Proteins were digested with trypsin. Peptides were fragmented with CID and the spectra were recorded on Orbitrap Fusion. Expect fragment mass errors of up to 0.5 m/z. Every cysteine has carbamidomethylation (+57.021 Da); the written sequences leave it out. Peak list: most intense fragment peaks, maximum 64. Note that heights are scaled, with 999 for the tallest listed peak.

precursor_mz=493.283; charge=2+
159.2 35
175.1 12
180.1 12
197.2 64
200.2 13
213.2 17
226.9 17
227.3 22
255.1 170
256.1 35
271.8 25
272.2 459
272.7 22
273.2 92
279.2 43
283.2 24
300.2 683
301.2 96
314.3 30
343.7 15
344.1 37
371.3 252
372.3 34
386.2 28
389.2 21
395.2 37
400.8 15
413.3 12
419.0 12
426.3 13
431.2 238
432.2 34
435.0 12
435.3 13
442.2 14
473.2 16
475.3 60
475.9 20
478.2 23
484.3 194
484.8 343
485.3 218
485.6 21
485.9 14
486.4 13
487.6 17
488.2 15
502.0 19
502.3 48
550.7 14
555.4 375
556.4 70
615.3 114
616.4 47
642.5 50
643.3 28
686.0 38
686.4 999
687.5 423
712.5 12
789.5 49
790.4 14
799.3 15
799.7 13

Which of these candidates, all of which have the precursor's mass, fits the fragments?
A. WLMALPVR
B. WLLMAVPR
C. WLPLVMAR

A.

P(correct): 0.99
Peak labels:
y3	371.3
y5	555.4
y6	686.4
b2	300.2
b3	431.2
b4	502.3
b5	615.3
a2	272.2
y3 iso1	372.3
b3 iso1	432.2
y5 iso1	556.4
b5 iso1	616.4
y6 iso1	687.5